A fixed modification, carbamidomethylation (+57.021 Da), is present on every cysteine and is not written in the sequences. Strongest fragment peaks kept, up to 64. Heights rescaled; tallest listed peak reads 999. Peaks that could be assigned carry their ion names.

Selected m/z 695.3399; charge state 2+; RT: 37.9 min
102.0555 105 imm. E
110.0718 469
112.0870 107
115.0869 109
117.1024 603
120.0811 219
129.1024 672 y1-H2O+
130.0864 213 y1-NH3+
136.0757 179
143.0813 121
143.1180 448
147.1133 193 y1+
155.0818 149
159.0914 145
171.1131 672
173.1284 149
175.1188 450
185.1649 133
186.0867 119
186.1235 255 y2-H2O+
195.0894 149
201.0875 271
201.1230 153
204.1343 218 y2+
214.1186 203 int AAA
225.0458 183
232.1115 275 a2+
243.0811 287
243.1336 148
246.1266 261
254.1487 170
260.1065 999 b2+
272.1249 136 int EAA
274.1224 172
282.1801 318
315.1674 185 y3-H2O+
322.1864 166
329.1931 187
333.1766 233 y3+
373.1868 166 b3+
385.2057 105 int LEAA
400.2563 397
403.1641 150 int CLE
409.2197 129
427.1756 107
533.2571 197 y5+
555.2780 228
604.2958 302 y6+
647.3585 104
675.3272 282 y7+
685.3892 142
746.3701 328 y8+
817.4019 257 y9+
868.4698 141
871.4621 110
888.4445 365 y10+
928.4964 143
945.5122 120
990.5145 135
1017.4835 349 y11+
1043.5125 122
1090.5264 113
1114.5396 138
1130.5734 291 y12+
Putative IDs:
- VCLEAAAAAAEEGK: very strong
Modified residues: only the fixed ones | Theoretical neutral mass: 1388.6606 Da | Mass error: +3.4 ppm | Bond coverage: 11 of 13 | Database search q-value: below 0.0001 | Taxon: Streptomyces peucetius | Stretches of unproven order: V1-C2, A10-E11

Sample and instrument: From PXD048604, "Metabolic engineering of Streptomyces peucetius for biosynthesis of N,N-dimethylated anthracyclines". This sample is of Streptomyces peucetius subsp. caesius origin. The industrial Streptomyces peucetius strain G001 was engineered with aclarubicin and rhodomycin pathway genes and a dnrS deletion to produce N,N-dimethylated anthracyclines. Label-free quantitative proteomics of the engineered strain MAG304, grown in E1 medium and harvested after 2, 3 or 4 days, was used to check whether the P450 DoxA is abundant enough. Proteolytic enzyme: trypsin. Recorded with HCD fragmentation (instrument: Q Exactive HF).